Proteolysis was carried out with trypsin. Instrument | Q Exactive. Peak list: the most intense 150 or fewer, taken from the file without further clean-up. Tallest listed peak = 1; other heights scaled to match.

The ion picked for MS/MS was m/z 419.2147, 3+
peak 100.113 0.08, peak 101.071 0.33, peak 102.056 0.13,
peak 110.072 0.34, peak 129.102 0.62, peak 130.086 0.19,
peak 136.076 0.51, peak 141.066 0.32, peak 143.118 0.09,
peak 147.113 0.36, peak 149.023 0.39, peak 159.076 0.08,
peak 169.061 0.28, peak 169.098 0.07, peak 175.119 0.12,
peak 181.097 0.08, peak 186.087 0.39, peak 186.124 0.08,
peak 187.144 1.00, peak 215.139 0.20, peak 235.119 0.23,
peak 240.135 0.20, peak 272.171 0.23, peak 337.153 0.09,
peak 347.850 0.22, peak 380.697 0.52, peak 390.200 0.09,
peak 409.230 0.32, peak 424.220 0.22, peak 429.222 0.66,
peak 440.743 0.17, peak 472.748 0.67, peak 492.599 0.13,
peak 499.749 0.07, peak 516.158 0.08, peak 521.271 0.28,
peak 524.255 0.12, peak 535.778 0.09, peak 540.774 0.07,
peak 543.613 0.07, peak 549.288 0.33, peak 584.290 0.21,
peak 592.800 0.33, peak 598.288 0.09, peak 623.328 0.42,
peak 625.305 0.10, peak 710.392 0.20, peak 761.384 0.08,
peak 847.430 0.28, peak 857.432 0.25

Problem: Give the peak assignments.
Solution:
m/z 175.119: y1
m/z 272.171: y2
m/z 409.230: y3
m/z 524.255: y4
m/z 623.328: y5
m/z 380.697: y6²⁺
m/z 857.432: y7
m/z 429.222: y7²⁺
m/z 535.778: y9²⁺
m/z 592.800: y10²⁺
m/z 186.087: b2
m/z 584.290: y10-NH3²⁺
m/z 169.061: b2-NH3
m/z 110.072: immonium H

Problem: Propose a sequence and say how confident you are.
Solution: ANVNPHVDHPR, 0.99